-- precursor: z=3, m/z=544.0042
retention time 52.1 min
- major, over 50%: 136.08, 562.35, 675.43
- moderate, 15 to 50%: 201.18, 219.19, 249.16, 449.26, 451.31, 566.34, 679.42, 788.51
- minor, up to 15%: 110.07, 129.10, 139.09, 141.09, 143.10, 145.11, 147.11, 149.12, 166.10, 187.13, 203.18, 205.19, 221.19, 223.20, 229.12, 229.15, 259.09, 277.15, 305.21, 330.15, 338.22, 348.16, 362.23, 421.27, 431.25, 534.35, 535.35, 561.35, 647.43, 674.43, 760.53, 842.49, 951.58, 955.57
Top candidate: (itraq8)-GSLILYLDK(itraq8)
Conf.: 50%
Could also be: (itraq8)-GSLIIYLDK(itraq8) [50%]
Mass alone cannot separate the I and L versions.
Peaks accounted for for the leading candidate:
m/z 136.08: imm. Y
m/z 229.12: LD internal
m/z 249.16: LY-CO internal
m/z 277.15: LY internal
m/z 305.21: cleaved tag
m/z 362.23: b1
m/z 421.27: a2
m/z 431.25: b2-H2O
m/z 449.26: b2
m/z 451.31: y1
m/z 534.35: a3
m/z 562.35: b3
m/z 566.34: y2
m/z 647.43: a4
m/z 675.43: b4
m/z 679.42: y3
m/z 788.51: b5
m/z 842.49: y4
m/z 951.58: b6
m/z 955.57: y5

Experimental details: Proteins were digested with trypsin. The measurements were made on Q Exactive.